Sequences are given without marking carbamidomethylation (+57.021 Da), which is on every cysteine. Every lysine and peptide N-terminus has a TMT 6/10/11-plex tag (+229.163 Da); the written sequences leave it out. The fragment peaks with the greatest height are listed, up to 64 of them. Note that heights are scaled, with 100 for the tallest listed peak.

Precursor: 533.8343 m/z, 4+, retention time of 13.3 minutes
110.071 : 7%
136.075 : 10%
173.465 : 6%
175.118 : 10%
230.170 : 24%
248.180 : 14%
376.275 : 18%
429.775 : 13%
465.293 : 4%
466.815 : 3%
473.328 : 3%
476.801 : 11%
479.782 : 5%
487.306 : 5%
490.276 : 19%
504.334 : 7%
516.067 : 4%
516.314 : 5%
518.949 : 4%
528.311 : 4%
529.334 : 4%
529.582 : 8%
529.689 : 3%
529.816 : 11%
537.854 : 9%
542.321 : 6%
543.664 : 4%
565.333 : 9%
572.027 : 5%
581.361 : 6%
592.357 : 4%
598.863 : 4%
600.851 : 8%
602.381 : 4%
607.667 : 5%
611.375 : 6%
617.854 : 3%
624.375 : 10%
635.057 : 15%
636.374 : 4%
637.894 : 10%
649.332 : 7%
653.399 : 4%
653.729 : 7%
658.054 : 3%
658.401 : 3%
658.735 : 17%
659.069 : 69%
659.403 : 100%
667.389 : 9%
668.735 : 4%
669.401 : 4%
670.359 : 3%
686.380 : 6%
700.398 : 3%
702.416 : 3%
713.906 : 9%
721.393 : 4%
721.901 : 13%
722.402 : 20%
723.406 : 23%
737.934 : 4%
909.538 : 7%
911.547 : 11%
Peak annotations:
whole tag 230.170
y1 376.275
b4^2 429.775
b5^2 465.293
y4^2 466.815
precursor-H2O^4 529.334
precursor-NH3^4 529.582
b6^2 529.816
y6^2 537.854
b7^2 565.333
b8^2 600.851
y7^2 602.381
y11^3 611.375
b9^2 636.374
y8^2 637.894
b10^2 700.398
y9^2 702.416
y10^2 737.934
Rank 1: AKAEAEAAAQKK (confident)
Precursor mass error: -2.6 ppm
Intensity explained: 22%
Bond coverage: 11 of 11
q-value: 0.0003
Source protein: Eukaryotic translation initiation factor 3 subunit J (HCR1, G0S3T4)
Neutral mass: 2131.308 Da

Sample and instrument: Source species: Thermochaetoides thermophila. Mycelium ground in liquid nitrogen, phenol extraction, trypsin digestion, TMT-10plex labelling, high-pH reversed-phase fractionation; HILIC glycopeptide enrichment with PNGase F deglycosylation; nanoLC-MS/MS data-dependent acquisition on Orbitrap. Recorded for this sample: strain: CGMCC 3.17990; material: mycelium; medium: CCM medium; time: 3 days growth; temperature: 30, 50 and 55 °C mixed in one TMT set; fraction: 8. Proteolysis was carried out with trypsin. Note that the data were acquired on Q Exactive Plus with HCD fragmentation.